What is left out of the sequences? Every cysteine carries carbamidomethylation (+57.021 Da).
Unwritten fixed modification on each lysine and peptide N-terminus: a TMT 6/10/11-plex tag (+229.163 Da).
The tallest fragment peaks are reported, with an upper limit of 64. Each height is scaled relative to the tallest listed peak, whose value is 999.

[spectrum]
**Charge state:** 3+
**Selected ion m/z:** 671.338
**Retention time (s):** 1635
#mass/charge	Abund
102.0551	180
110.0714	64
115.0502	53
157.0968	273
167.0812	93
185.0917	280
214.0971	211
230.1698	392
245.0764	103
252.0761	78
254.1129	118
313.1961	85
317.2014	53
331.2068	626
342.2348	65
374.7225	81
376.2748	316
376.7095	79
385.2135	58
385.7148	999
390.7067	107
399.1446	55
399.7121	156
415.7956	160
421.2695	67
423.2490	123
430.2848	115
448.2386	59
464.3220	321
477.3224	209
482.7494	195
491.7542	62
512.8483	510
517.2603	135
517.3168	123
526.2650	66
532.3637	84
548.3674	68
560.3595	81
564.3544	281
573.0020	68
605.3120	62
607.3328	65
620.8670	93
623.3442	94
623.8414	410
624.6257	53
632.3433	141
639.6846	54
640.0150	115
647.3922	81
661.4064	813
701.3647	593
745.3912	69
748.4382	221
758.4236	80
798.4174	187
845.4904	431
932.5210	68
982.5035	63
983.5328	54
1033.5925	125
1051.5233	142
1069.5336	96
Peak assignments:
y1	376.2748
y2	477.3224
y3	564.3544
y4	661.4064
y4^2+	331.2068
y5	748.4382
y5^2+	374.7225
y6	845.4904
y6^2+	423.2490
y7	932.5210
y10^2+	607.3328
b1	317.2014
b2	430.2848
b3	517.3168
b4	632.3433
b5-H3PO4	701.3647
b6-H3PO4	798.4174
b8-H3PO4	982.5035
b9-H3PO4	1069.5336
int. PS-CO	157.0968
int. PS-H2O	167.0812
int. PS	185.0917
intact tag	230.1698
Potential peptides:
1) SLSDS[+79.9663]PPSSPSPSTK (99%)
PTMs: phosphorylation on S5 | Monoisotopic mass: 2010.9917 Da | Explained intensity: 50% | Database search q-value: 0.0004 | Species: Danio rerio

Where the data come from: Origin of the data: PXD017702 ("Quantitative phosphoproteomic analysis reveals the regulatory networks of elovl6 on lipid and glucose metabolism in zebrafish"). organism=Danio rerio. The sample: material: liver; extract: IMAC phosphopeptide enrichment; tmt mix: wild type and elovl6 knockout livers. Enzyme: trypsin. Fragmentation: HCD; instrument: Q Exactive Plus.